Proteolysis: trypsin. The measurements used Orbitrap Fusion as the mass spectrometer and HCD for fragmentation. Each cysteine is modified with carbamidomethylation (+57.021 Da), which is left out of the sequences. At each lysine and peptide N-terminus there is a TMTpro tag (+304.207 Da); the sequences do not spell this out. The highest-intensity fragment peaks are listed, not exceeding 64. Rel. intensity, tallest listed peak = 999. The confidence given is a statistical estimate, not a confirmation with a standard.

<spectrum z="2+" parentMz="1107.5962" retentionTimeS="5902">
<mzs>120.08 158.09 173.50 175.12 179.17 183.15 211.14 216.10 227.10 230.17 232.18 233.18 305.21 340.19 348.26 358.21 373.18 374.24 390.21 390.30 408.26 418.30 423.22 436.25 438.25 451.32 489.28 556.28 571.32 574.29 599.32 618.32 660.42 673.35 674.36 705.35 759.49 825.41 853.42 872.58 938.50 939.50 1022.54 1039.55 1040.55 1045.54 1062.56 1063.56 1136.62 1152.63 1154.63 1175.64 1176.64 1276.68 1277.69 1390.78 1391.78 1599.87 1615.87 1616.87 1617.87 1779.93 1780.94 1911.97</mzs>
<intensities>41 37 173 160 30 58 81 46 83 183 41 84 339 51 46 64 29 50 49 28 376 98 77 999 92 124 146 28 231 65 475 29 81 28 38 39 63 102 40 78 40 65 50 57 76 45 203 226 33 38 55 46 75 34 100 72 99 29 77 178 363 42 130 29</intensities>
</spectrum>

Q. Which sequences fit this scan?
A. MYPELTLPLFSEVSQR (confident)

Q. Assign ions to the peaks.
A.
120.08	imm(F)
158.09	y(1)-NH3
175.12	y(1)
183.15	int LP-CO
211.14	int LP
216.10	int SQ
227.10	int PE
305.21	cleaved tag
340.19	int PEL
358.21	int PLF
373.18	y(3)-NH3
390.21	y(3)
408.26	a(1)
436.25	b(1)
489.28	y(4)
571.32	a(2)
574.29	int PLFSE
599.32	b(2)
618.32	y(5)
673.35	int PLFSEV
705.35	y(6)
825.41	b(4)
938.50	b(5)
1039.55	b(6)
1045.54	y(9)-NH3
1062.56	y(9)
1063.56	y(9) isotope
1152.63	b(7)
1175.64	y(10)
1276.68	y(11)
1615.87	y(14)

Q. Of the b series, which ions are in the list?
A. b1, b2, b4, b5, b6 and b7.